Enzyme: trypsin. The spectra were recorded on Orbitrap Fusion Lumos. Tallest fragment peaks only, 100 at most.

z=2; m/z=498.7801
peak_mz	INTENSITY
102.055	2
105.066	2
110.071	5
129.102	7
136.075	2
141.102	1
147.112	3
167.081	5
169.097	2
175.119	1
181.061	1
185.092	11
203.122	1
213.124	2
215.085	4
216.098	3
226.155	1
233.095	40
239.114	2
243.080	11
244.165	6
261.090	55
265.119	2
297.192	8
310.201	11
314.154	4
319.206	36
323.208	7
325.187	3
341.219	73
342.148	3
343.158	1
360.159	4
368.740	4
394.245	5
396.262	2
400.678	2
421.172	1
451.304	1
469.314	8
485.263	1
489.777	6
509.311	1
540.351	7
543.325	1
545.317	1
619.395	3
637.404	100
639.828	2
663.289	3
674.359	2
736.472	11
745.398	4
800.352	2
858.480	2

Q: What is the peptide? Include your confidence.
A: EMVPAKPPK, 0.99

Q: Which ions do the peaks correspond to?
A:
m/z 637.404: y6
m/z 341.219: y3
m/z 261.090: b2
m/z 233.095: a2
m/z 319.206: y6++
m/z 736.472: y7
m/z 243.080: b2-H2O
m/z 297.192: internal PAK
m/z 469.314: y4
m/z 323.208: y3-H2O
m/z 129.102: y1-H2O
m/z 540.351: y5
m/z 489.777: precursor-H2O++
m/z 244.165: y2
m/z 394.245: internal PAKP
m/z 368.740: y7++
m/z 360.159: b3
m/z 342.148: b3-H2O
m/z 147.112: y1
m/z 169.097: internal PA
m/z 102.055: a1
m/z 396.262: internal VPAK
m/z 141.102: internal PA-CO
m/z 226.155: y2-H2O
m/z 451.304: y4-H2O

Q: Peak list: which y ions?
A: y1, y2, y3, y4, y5, y6 and y7.

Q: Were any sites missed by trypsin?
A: There are none.

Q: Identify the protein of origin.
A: 2-hydroxyacyl-CoA lyase 2 (ILVBL, A1L0T0), residues 222 to 230.